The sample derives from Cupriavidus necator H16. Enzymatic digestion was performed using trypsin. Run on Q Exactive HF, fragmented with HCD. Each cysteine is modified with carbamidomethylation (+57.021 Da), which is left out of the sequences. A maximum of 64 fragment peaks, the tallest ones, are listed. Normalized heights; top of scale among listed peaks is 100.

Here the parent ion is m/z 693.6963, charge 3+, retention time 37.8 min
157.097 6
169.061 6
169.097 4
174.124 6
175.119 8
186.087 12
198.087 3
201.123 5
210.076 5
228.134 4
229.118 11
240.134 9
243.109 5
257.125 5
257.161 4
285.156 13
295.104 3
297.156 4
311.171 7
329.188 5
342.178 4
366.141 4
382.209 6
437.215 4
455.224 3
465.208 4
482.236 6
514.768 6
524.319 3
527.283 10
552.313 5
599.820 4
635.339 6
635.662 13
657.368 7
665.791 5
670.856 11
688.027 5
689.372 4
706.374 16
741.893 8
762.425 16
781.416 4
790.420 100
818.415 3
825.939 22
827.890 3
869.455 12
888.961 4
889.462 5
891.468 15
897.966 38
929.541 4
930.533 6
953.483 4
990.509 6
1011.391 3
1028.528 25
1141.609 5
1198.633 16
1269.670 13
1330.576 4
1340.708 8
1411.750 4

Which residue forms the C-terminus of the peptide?
The residue is arginine (R).

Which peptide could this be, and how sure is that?
VGQGSAPAAAAGLHEGGLNFVR
Certainty: 99%

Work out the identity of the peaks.
* 175.119 = y1
* 762.425 = y7
* 891.468 = y8
* 1028.528 = y9
* 514.768 = y9²⁺
* 1141.609 = y10
* 1198.633 = y11
* 599.820 = y11²⁺
* 1269.670 = y12
* 635.339 = y12²⁺
* 1340.708 = y13
* 670.856 = y13²⁺
* 1411.750 = y14
* 706.374 = y14²⁺
* 741.893 = y15²⁺
* 790.420 = y16²⁺
* 825.939 = y17²⁺
* 869.455 = y18²⁺
* 897.966 = y19²⁺
* 990.509 = y21²⁺
* 157.097 = b2
* 285.156 = b3
* 342.178 = b4
* 781.416 = y16-H2O²⁺
* 888.961 = y19-H2O²⁺
* 953.483 = y20-NH3²⁺
* 482.236 = b6-H2O
* 257.161 = a3
* 688.027 = precursor-NH3³⁺
* 169.097 = AP internal
* 186.087 = GQ internal
* 228.134 = LN internal
* 240.134 = APA internal
* 243.109 = GQG internal
* 311.171 = APAA internal
* 382.209 = PAAAA internal
* 437.215 = GLHE internal
* 889.462 = y19-H2O²⁺+i

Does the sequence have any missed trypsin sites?
None.

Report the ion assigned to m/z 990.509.
m/z 990.509 represents y21²⁺, namely the last 21 residues (GQGSAPAAAAGLHEGGLNFVR), charge 2+.